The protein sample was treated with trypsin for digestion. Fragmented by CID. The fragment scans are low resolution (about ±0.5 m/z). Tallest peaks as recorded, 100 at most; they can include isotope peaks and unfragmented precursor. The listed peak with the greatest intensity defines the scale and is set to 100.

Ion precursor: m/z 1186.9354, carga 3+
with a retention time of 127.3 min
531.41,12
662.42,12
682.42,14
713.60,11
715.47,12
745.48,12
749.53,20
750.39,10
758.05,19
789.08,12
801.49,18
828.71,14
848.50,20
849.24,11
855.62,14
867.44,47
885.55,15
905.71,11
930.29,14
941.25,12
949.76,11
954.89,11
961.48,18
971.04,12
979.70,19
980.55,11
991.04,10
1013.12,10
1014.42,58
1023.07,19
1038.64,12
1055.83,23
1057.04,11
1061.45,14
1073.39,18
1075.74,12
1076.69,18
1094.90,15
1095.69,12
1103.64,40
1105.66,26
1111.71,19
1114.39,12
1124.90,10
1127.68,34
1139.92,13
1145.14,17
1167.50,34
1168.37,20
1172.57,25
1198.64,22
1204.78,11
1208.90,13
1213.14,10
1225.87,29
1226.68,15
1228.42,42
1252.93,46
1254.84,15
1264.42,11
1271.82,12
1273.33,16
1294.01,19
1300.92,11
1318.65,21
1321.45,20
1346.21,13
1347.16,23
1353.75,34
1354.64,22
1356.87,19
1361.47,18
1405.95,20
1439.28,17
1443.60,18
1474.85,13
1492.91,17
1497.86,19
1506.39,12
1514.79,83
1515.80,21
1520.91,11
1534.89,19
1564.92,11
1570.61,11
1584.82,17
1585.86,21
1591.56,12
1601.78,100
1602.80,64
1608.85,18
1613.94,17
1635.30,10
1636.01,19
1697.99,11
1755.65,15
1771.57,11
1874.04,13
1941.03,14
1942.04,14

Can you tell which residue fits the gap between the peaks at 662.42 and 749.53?
It works out to 87.11, which fits serine (S) (residue mass 87.03).

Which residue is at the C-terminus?
The residue is lysine (K).

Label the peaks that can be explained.
  531.41 y(6)
  662.42 y(7) +M
  749.53 y(8) +S
  848.50 y(9) +V
  961.48 y(10) +I
  1076.69 y(11) +D
  1204.78 y(12) +Q
  1318.65 y(13) +N
  1514.79 y(15) +PV
  758.05 y(15)^2
  1601.78 y(16) +S
  1167.50 y(23)^2
  1252.93 y(25)^2 +GI
  1439.28 y(28)^2 +FLI
  1608.85 y(31)^2 +PNK
  682.42 b(6)
  1225.87 b(11)
  930.29 b(17)^2
  979.70 b(18)^2 +V
  1023.07 b(19)^2 +S
  1405.95 b(26)^2
  1636.01 b(31)^2
  1584.82 y(16)-NH3
  1038.64 b(9)-NH3
  1697.99 b(33)-H2O^2
  801.49 a(7) or y(16)^2
  750.39 y(8) isotope
  1226.68 b(11) isotope
  1515.80 y(15) isotope
  1602.80 y(16) isotope

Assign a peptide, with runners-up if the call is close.
* QVDPNKFLIGIGQTEM[Oxidation]AVSPVNQDIVSMGANAAK, probability 99%

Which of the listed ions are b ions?
b6, b11, b17, b18, b19, b26 and b31.